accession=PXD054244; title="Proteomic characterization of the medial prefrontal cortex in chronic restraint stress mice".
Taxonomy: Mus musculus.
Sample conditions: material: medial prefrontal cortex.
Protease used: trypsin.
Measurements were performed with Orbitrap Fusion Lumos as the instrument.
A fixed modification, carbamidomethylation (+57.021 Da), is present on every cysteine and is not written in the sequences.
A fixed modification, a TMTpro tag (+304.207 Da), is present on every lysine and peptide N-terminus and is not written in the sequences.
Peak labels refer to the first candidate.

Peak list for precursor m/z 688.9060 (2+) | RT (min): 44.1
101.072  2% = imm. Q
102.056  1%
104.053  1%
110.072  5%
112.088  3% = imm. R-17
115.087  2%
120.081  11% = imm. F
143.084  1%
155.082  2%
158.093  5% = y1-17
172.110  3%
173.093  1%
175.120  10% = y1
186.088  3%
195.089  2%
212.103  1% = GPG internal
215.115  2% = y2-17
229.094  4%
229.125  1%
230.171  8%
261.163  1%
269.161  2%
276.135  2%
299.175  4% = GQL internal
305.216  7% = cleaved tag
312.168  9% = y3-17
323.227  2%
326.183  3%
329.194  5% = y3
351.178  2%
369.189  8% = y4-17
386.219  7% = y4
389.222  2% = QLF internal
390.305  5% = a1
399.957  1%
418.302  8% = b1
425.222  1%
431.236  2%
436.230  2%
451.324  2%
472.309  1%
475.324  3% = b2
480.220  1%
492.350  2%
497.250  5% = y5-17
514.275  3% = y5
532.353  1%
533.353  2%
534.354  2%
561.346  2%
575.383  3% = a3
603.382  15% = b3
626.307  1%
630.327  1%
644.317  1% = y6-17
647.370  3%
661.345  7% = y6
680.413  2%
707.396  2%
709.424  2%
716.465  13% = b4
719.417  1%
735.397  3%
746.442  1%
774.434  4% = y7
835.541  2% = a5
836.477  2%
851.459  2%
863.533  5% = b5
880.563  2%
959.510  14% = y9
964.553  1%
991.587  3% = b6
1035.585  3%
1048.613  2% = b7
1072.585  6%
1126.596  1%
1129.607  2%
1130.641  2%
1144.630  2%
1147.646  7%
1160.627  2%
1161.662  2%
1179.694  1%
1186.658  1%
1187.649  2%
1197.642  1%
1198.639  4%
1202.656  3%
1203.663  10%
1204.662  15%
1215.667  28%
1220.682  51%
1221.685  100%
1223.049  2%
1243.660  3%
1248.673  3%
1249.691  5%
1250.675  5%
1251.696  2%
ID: LGQLFQGPGR
Certainty: confident, 99%
Close rivals: none
PTMs: only the fixed ones | Molecular formula: C56[13C]7H102N16[15N]2O16 | Calculated mass: 1375.7897 Da | Explained intensity: 32% | Backbone bonds with an ion: 8 of 9 | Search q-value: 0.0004 | Organism: Mus musculus | Measured neutral mass: 1375.797 Da | Order not fixed by the main ion series: P8-G9